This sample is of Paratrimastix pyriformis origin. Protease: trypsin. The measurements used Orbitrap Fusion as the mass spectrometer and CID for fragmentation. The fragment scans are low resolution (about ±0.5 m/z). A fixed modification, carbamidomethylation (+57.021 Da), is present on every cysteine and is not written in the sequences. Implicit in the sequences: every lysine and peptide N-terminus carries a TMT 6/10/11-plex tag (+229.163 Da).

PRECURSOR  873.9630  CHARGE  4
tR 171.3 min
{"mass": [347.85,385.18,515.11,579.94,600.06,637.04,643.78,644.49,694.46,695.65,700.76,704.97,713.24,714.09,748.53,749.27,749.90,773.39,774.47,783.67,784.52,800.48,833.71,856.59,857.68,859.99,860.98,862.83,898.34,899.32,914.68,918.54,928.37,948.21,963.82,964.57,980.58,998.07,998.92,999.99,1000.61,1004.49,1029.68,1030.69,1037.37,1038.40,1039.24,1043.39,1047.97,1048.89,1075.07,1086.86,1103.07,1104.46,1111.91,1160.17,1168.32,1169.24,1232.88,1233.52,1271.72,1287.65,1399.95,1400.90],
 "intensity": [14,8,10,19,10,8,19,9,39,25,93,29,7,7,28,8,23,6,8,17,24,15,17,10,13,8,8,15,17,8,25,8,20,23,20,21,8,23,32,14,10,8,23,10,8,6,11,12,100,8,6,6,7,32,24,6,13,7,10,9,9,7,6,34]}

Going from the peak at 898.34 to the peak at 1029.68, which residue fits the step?
Subtraction gives 131.34, which matches the residue mass of methionine (M) (131.04).

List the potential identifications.
GPESLGQMEQIVTDLVASHPYESTPLVLPR (0.99)

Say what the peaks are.
1047.97 y19++ | 694.46 y6 | 1104.46 y20++ | 704.97 y12++ | 748.53 y13++ | 914.68 b15++ | 1111.91 b19++ | 1029.68 b8 | 998.07 y18++ | 833.71 y15++ | 898.34 b7 | 347.85 y6++ | 1168.32 y21++ | 1043.39 b18++ | 1030.69 b8 M+1 | 1232.88 y22++ or b21-H2O++ | 1271.72 y11 | 385.18 y3 | 899.32 b7 M+1 | 1037.37 y28+++ | 713.24 b5 | 1160.17 b20++

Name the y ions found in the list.
y3, y6, y11, y12, y13, y15, y18, y19, y20, y21 and y28.

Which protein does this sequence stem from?
Narbonolide/10-deoxymethynolide synthase PikA1 (PAPYR_8948, A0ABQ8U9J5), residues 15972 to 16001.

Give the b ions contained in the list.
b5, b7, b8, b15, b18, b19 and b20.

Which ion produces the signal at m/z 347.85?
m/z 347.85: y6++, the last 6 residues (PLVLPR), charge 2+.